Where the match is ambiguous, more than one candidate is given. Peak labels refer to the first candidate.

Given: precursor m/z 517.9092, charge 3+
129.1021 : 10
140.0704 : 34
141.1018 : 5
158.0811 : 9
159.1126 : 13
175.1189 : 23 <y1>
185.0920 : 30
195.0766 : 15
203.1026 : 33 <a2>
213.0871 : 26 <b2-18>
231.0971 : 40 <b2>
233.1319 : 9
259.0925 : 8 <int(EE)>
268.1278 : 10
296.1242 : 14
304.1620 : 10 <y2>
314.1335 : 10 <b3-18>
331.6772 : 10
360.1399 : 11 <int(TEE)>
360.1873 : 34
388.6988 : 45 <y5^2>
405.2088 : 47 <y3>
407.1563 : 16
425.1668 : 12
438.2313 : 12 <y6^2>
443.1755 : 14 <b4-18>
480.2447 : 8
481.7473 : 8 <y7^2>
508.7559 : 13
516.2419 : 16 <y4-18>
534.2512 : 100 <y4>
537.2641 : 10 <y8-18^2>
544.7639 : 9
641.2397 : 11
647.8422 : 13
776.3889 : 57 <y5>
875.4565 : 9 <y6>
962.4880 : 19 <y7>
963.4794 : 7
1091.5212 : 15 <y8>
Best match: ETTEESVK[+114.0429]ETER
How sure: 99%
Close rivals: none found
Formula: C61H102N18O29 | Theoretical neutral mass: 1550.7060 Da | Precursor error: -0.2 ppm | Explained intensity: 65% | Cleavages seen: 9 of 11 | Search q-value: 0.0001 | Observed mass: 1550.706 Da | Order taken from the database: E1-T2, T3-E4

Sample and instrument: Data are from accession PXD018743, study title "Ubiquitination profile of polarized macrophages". The material is from Mus musculus. Recorded for this sample: material: macrophages; treatment: interleukin-4; extract: K-ε-GG ubiquitin remnant peptide enrichment. The digesting enzyme was trypsin. Note that the data were acquired on Q Exactive with HCD fragmentation.